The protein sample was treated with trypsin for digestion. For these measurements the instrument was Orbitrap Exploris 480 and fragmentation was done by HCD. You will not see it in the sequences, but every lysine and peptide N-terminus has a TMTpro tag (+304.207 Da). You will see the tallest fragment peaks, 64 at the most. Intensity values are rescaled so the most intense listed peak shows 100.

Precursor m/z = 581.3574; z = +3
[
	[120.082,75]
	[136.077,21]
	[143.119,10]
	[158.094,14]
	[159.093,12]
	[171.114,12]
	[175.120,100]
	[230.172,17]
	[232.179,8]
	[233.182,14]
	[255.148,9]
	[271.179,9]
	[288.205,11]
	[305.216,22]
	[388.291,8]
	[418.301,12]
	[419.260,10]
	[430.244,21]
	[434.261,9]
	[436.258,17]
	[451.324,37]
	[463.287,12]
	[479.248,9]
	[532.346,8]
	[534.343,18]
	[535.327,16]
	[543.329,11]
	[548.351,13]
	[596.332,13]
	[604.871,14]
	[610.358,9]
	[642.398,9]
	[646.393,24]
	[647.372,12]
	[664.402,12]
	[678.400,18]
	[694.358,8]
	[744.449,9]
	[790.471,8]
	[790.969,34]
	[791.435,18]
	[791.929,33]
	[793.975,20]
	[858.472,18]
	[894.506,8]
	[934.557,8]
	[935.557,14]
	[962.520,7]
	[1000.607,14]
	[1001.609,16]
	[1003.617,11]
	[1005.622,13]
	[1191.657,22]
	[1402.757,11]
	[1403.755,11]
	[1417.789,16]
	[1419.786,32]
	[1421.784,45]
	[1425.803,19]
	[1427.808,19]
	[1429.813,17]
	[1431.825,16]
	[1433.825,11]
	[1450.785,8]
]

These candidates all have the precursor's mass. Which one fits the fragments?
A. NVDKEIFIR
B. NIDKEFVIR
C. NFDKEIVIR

B, NIDKEFVIR. Compare the matched b and y ions: 4 for A, 8 for B and 4 for C.

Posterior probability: 0.99
Marked peaks: 120.082 -> imm(F), 158.094 -> y1-17, 175.120 -> y1, 271.179 -> y2-17, 288.205 -> y2, 305.216 -> intact tag, 419.260 -> b1, 532.346 -> b2, 534.343 -> y4, 548.351 -> y6^2, 647.372 -> b3, 678.400 -> b6^2, 790.471 -> int IDKE